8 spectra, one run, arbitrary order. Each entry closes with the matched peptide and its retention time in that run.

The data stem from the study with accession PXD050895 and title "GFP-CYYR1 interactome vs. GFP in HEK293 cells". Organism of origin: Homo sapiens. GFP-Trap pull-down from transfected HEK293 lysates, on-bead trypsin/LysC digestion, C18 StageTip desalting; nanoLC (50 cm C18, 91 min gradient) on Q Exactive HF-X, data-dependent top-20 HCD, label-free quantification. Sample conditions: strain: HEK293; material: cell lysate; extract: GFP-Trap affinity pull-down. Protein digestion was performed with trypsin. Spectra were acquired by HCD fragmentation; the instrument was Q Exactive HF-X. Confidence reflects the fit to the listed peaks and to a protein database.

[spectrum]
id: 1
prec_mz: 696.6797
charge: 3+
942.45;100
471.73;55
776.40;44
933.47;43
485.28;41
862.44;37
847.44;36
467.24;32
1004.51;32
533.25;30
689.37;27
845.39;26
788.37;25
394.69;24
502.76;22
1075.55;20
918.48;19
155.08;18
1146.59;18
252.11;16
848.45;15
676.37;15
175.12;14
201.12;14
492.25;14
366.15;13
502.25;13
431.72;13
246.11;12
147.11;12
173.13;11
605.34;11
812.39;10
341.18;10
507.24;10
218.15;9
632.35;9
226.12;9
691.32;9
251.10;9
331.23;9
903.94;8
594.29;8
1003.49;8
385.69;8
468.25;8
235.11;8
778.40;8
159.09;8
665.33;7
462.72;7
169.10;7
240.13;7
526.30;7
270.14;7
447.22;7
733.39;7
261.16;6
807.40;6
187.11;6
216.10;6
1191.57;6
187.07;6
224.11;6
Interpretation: [Acetyl]-AALGHLAGEAAAAPGPGTPCASR
Probability correct: 0.99
Fragment annotation: y10 = 942.45 | y10^2 = 471.73 | b10 = 933.47 | b9 = 862.44 | b10^2 = 467.24 | b11 = 1004.51 | y5 = 533.25 | y9 = 845.39 | y8 = 788.37 | y8^2 = 394.69 | b11^2 = 502.76 | b12 = 1075.55 | internal PG = 155.08 | b13 = 1146.59 | b7 = 676.37 | y1 = 175.12 | b5 = 492.25 | b9^2 = 431.72 | b6 = 605.34 | y11^2 = 507.24 | internal APG = 226.12 | y7 = 691.32 | y8-18^2 = 385.69 | b18^2 = 778.40 | y10-18^2 = 462.72 | internal AP = 169.10 | internal AAP = 240.13 | b8 = 733.39 | internal GE = 187.07
RT: 65.2 min

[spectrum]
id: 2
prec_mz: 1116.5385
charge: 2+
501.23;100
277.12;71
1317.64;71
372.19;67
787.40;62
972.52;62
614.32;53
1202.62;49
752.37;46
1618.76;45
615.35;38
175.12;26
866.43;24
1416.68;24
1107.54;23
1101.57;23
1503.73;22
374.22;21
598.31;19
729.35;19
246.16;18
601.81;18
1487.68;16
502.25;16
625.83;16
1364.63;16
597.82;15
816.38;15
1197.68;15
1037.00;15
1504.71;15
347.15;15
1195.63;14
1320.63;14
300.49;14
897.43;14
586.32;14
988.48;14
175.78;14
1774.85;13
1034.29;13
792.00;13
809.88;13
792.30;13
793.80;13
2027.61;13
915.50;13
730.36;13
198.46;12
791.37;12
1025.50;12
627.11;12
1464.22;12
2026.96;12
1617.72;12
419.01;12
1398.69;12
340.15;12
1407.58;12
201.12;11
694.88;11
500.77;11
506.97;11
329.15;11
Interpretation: [Gln->pyro-Glu]-QLFEIDSVDTEGKGDIQQAR
Probability correct: 0.99
Fragment annotation: b4 = 501.23 | internal FE = 277.12 | y12 = 1317.64 | b3 = 372.19 | y7 = 787.40 | y9 = 972.52 | b5 = 614.32 | y11 = 1202.62 | y14^2 = 752.37 | y15 = 1618.76 | y5 = 615.35 | y1 = 175.12 | y16^2 = 866.43 | y13 = 1416.68 | parent-18^2 = 1107.54 | y10 = 1101.57 | y14 = 1503.73 | y3 = 374.22 | b6 = 729.35 | y2 = 246.16 | y11^2 = 601.81 | b7 = 816.38 | b8-18 = 897.43 | a5 = 586.32 | y15^2 = 809.88 | y8 = 915.50 | b15 = 1617.72 | y13-18 = 1398.69
RT: 75.9 min

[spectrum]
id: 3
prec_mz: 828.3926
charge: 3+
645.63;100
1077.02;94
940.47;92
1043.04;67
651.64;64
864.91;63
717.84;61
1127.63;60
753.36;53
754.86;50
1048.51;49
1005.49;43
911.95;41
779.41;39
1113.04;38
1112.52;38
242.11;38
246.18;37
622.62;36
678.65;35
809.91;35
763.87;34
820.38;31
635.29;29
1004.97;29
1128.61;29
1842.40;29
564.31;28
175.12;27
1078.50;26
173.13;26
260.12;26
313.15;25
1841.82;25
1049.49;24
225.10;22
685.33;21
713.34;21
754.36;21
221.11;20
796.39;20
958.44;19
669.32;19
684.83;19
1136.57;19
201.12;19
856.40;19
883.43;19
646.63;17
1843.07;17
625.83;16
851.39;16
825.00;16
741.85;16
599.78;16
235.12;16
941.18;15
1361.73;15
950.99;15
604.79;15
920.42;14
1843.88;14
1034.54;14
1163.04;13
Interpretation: SATAGSEGGFLAPEYREEGAAVASR
Probability correct: 0.90
Fragment annotation: y21^2 = 1077.02 | y18^2 = 940.47 | y13^2 = 717.84 | y14^2 = 753.36 | y20^2 = 1048.51 | y17^2 = 911.95 | y22^2 = 1112.52 | b3-18 = 242.11 | y15^2 = 809.91 | y19^2 = 1004.97 | y1 = 175.12 | b3 = 260.12 | b4-18 = 313.15 | b12 = 1049.49 | y12^2 = 669.32 | y16^2 = 883.43 | y11^2 = 604.79 | y23^2 = 1163.04
RT: 52.3 min

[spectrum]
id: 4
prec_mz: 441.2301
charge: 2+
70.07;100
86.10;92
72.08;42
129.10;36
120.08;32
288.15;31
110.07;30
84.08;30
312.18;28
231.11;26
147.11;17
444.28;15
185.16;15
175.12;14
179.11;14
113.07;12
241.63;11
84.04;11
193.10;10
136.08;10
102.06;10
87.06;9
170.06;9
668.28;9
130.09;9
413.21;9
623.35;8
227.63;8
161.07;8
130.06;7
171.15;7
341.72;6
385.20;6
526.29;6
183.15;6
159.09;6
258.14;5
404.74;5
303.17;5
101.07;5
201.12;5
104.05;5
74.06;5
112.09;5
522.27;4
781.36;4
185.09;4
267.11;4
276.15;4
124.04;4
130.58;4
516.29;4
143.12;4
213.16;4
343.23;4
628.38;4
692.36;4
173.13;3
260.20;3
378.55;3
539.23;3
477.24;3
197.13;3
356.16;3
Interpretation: [Gln->pyro-Glu]-QFPLHEK
Probability correct: 0.99
Fragment annotation: immonium P = 70.07 | immonium L/I = 86.10 | y1-18 = 129.10 | immonium F = 120.08 | immonium H = 110.07 | immonium K-17 = 84.08 | y5^2 = 312.18 | a2 = 231.11 | y1 = 147.11 | a1 = 84.04 | immonium E = 102.06 | y1-17 = 130.09 | y3 = 413.21 | y5 = 623.35 | y4 = 526.29 | y2-18 = 258.14 | y5-18^2 = 303.17 | immonium Q = 101.07 | internal HE = 267.11 | y2 = 276.15 | b3 = 356.16
RT: 44.0 min

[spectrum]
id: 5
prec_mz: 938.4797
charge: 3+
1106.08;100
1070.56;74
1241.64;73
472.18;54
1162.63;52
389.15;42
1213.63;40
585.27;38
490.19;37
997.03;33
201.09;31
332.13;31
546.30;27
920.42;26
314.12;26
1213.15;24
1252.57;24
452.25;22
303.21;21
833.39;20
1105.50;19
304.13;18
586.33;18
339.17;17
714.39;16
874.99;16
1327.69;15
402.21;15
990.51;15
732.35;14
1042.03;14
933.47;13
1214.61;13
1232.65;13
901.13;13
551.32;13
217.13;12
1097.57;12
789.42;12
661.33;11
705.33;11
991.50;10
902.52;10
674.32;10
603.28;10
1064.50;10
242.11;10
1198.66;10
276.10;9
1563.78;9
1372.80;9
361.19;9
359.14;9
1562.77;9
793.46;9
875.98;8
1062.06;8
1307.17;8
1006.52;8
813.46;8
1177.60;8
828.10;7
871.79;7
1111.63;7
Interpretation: [Acetyl]-ASMGTLAFDEYGRPFLIIKDQDRK
Probability correct: 0.99
Fragment annotation: y18^2 = 1106.08 | y17^2 = 1070.56 | y21^2 = 1241.64 | b5-18 = 472.18 | y19^2 = 1162.63 | b4 = 389.15 | b6-18 = 585.27 | b5 = 490.19 | y16^2 = 997.03 | b2 = 201.09 | b3 = 332.13 | y4 = 546.30 | b3-18 = 314.12 | y20^2 = 1213.15 | y2 = 303.21 | a3 = 304.13 | y14^2 = 874.99 | y21-18^2 = 1232.65 | y18-17^2 = 1097.57 | y6 = 789.42 | y5 = 661.33 | y7 = 902.52 | b7 = 674.32 | b6 = 603.28 | internal SMG = 276.10 | y11 = 1372.80 | y13^2 = 793.46 | y17-17^2 = 1062.06 | y22^2 = 1307.17 | y21^3 = 828.10 | y22^3 = 871.79
RT: 80.9 min

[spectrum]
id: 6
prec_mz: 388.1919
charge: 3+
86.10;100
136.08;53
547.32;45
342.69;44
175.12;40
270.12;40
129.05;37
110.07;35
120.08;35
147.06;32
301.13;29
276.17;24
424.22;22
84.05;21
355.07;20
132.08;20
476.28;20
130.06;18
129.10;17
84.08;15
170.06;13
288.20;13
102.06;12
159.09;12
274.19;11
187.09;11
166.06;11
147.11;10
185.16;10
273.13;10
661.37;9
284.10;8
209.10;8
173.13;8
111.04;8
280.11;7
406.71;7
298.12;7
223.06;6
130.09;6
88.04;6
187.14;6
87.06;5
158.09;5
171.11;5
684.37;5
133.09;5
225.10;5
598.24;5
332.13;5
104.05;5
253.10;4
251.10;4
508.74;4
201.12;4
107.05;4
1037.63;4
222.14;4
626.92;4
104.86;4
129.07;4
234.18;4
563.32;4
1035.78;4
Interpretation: EWYHASLTR
Probability correct: 0.99
Fragment annotation: immonium L/I = 86.10 | immonium Y = 136.08 | y5 = 547.32 | y6^2 = 342.69 | y1 = 175.12 | immonium H = 110.07 | internal YH = 301.13 | y2 = 276.17 | y7^2 = 424.22 | immonium E-18 = 84.05 | y4 = 476.28 | a1 = 102.06 | immonium W = 159.09 | internal YH-28 = 273.13 | internal HA = 209.10 | internal SL-28 = 173.13 | b2-18 = 298.12 | y1-17 = 158.09 | b4-18 = 598.24 | internal SL = 201.12
RT: 37.9 min

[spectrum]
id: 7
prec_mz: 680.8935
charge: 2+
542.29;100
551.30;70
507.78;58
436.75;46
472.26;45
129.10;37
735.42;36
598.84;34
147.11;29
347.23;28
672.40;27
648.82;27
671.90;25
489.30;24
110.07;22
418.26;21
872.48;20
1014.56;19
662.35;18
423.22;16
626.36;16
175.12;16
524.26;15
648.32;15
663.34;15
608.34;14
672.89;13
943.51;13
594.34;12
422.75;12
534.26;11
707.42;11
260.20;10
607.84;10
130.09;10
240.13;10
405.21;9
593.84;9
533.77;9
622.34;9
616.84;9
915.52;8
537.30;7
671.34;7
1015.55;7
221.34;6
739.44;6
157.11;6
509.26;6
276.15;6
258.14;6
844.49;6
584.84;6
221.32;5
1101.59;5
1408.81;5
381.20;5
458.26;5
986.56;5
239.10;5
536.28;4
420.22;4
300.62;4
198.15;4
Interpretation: RSHQLIHAASLK
Probability correct: 0.99
Fragment annotation: b10-18^2 = 542.29 | b10^2 = 551.30 | b9^2 = 507.78 | b7^2 = 436.75 | b8^2 = 472.26 | y1-18 = 129.10 | b6 = 735.42 | b11-18^2 = 598.84 | y1 = 147.11 | y3 = 347.23 | y5 = 489.30 | immonium H = 110.07 | y4 = 418.26 | b7 = 872.48 | b9 = 1014.56 | y6 = 626.36 | b11^2 13C = 608.34 | b8 = 943.51 | y11-18^2 13C = 594.34 | y2 = 260.20 | b11^2 = 607.84 | y1-17 = 130.09 | y11-18^2 = 593.84 | b5 = 622.34 | y7 = 739.44 | b4 = 509.26 | a7 = 844.49 | b10 = 1101.59 | b3 = 381.20 | a9 = 986.56
RT: 21.0 min

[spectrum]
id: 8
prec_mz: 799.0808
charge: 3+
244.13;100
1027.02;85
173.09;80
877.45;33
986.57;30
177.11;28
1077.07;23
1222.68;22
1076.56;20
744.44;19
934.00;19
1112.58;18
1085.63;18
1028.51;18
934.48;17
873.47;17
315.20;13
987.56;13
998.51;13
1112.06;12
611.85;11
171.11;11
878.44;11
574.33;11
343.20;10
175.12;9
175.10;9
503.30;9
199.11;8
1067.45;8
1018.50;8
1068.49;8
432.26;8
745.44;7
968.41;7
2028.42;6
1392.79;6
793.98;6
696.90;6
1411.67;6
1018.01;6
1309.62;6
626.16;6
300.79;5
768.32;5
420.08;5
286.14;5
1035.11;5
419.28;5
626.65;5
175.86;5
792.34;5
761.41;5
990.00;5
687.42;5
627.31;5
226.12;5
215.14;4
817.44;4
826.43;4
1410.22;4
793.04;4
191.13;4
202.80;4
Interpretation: TAAVGEICEEGLHVLEGLAASGLR
Probability correct: 0.99
Fragment annotation: b3 = 244.13 | y20^2 = 1027.02 | b2 = 173.09 | y17^2 = 877.45 | y10 = 986.57 | y12 = 1222.68 | y21^2 = 1076.56 | y8 = 744.44 | y18^2 = 934.00 | y11 = 1085.63 | y9 = 873.47 | a4 = 315.20 | y19^2 = 998.51 | y12^2 = 611.85 | internal AV = 171.11 | y6 = 574.33 | b4 = 343.20 | y1 = 175.12 | y5 = 503.30 | y20-17^2 = 1018.50 | y4 = 432.26 | y14 = 1392.79 | y14^2 = 696.90 | y20-18^2 = 1018.01 | internal VGE = 286.14 | y19-17^2 = 990.00 | y7 = 687.42 | b3-18 = 226.12 | y16-17^2 = 817.44
RT: 105.5 min